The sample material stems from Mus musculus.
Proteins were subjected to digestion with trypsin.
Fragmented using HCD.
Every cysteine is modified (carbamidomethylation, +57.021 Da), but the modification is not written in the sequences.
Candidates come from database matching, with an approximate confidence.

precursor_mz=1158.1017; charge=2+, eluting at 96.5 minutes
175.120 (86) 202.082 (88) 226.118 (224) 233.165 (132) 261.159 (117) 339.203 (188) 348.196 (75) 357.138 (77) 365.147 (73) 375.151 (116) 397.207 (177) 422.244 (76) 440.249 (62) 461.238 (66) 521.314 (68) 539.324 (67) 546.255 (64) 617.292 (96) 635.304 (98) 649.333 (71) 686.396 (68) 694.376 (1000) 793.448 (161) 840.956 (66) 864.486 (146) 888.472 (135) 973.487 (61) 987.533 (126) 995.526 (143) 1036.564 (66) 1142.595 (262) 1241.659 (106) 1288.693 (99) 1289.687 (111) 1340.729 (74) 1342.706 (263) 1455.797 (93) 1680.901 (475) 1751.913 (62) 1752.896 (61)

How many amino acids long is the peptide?
A total of 21 residues.

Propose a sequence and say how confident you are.
FLSSEAPQITVFMAVPTVYSK - very strong

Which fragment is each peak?
y3 397.21
y6 694.38
y7 793.45
y8 864.49
y9 995.53
y10 1142.60
y11 1241.66
y12 1342.71
y13 1455.80
y15 1680.90
y15++ 840.96
y16 1751.91
b2 261.16
b3 348.20
b6 635.30
b9 973.49
b5-H2O 546.26
b6-H2O 617.29
a2 233.17
internal-PQ 226.12
internal-PQI 339.20
internal-SSEA 375.15
internal-PQIT 440.25
internal-PTVY 461.24

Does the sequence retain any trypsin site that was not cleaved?
No missed sites.

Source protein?
Malonate--CoA ligase ACSF3, mitochondrial (Acsf3, Q3URE1), residues 279 to 299.

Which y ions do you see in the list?
y3, y6, y7, y8, y9, y10, y11, y12, y13, y15 and y16.